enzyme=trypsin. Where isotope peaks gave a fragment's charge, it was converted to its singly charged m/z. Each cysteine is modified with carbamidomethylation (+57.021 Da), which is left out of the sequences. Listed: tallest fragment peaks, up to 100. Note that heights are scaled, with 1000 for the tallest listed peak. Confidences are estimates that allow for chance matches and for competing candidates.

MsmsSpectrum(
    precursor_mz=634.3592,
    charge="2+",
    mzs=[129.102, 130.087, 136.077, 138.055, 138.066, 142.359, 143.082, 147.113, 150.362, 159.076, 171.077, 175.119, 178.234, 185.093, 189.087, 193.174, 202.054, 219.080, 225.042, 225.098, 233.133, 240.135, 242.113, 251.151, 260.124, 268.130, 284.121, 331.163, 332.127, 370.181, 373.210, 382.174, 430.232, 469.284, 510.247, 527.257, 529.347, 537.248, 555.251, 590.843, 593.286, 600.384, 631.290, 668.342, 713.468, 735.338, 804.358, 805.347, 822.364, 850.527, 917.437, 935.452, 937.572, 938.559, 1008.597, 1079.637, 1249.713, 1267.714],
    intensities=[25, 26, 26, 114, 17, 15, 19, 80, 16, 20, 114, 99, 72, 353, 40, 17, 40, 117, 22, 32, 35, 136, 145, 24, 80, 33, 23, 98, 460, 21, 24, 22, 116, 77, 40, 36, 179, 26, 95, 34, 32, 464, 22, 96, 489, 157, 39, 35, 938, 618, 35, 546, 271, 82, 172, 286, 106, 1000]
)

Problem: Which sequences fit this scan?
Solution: STAASHLAGLLAR
Assignment confidence: very strong, 99%

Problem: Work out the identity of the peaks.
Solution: y1 175.119 | y5 529.347 | y6 600.384 | y7 713.468 | y8 850.527 | y9²⁺ 469.284 | y10 1008.597 | y11 1079.637 | y12²⁺ 590.843 | b2 189.087 | b3 260.124 | b4 331.163 | b6 555.251 | b7 668.342 | b2-H2O 171.077 | b3-H2O 242.113 | b6-H2O 537.248 | a6 527.257 | precursor 1267.714 | internal AA 143.082 | internal AS 159.076 | internal SH 225.098 | internal HL 251.151

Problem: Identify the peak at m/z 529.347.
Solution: Peak at m/z 529.347, assigned y5: the last 5 residues (GLLAR), charge 1+.

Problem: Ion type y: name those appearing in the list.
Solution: y1, y5, y6, y7, y8, y9, y10, y11 and y12.